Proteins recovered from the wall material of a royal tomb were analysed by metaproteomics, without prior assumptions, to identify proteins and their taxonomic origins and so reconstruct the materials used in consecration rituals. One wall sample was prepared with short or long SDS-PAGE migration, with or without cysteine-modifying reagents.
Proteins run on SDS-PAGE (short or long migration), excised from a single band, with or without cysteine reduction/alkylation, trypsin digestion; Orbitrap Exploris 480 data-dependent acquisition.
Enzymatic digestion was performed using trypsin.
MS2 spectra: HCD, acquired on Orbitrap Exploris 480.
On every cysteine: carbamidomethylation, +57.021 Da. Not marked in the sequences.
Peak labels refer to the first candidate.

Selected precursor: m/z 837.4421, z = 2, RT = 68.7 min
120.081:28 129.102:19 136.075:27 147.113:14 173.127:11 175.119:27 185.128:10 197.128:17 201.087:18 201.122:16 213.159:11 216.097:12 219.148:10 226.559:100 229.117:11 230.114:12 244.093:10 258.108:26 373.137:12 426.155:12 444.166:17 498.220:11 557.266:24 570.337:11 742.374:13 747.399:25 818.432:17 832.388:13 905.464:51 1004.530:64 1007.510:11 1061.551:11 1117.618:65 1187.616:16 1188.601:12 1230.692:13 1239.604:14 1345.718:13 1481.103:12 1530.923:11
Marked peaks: y1 +R (175.119) | y7 (747.399) | y8 +A (818.432) | y9 +S (905.464) | y10 +V (1004.530) | y11 +I (1117.618) | y12 +I (1230.692) | y13 +D (1345.718) | b3 +AGE (258.108) | b5 +AD (444.166) | b5-H2O (426.155) | a3 (230.114) | internal TV-CO (173.127) | internal EA (201.087) | internal TV (201.122) | internal IV (213.159) | internal SAG (216.097) | internal DI (229.117) | internal GEAD (373.137)
Interpretation: AGEADIIVSAGVETVSR (near certain, 99%)
Mods: none; Elemental formula: C70H120N20O27; Share of listed intensity explained: 52%; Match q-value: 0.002; Order taken from the database: A1-E3, G11-S16